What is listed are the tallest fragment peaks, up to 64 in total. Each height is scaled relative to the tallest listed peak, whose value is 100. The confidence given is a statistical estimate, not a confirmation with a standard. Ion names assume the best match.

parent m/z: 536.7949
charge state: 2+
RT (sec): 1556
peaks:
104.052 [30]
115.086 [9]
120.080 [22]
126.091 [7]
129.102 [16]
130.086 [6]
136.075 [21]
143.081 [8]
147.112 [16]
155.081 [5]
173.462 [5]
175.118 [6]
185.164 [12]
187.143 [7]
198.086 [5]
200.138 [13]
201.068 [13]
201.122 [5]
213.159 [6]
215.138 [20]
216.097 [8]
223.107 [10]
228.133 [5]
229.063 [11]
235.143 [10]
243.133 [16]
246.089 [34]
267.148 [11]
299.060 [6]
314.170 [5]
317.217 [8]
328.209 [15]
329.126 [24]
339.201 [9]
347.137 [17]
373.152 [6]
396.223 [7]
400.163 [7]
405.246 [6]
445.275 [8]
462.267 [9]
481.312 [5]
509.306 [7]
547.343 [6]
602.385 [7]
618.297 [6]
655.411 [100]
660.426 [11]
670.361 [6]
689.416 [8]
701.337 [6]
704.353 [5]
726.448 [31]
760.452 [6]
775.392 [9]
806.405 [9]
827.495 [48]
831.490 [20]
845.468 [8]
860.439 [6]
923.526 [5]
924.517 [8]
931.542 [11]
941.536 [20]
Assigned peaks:
mz,ion
104.052,imm. M
129.102,y1-H2O
130.086,y1-NH3
147.112,y1
198.086,internal-NT-H2O
216.097,internal-NT
229.063,b2-NH3
246.089,b2
317.217,y3
328.209,y6²⁺
329.126,b3-H2O
339.201,internal-PLQ
347.137,b3
396.223,internal-PLQG
400.163,b4-H2O
405.246,y8-H2O²⁺
445.275,y4
462.267,y9-H2O²⁺
509.306,internal-PLQGI
655.411,y6
726.448,y7
827.495,y8
923.526,y9-H2O
924.517,y9-NH3
941.536,y9
Proposed peptide: MNTAPLQGIK
P(correct): 99%
Modified residues: none
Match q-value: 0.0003

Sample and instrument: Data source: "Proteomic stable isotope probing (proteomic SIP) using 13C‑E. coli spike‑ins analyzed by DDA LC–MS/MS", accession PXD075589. Sample conditions: organism: mouse gut microbiome with Escherichia coli spike-in; material: feces peptides spiked with E. coli peptides; treatment: 13C-labeled E. coli peptide spike-in; dose: 50 atom% 13C. Enzyme used for proteolysis: trypsin. Mass spectrometer Orbitrap Fusion, fragmentation HCD.